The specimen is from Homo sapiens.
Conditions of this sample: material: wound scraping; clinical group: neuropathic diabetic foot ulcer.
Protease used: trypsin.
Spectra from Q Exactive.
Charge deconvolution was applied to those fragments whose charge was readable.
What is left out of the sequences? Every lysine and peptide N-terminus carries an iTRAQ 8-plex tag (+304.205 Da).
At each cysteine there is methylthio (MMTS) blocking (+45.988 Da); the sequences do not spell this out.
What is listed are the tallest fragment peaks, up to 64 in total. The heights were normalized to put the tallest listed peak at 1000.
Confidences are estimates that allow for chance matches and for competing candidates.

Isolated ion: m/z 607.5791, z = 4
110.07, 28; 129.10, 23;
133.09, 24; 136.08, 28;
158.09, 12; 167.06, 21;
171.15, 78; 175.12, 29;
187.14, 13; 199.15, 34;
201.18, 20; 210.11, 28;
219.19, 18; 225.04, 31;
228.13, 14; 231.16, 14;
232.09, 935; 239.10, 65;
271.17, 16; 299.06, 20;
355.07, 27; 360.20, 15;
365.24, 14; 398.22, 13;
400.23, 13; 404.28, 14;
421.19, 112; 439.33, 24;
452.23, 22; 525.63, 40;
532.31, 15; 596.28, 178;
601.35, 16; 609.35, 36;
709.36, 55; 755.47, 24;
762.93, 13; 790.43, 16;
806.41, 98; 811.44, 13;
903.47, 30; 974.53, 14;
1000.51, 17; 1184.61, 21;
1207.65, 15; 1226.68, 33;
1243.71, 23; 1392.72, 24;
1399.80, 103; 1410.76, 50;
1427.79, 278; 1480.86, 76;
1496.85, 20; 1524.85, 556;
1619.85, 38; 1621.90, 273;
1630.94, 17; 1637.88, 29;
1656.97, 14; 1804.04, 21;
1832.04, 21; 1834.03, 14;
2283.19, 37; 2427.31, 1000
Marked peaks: -
Call: no reliable match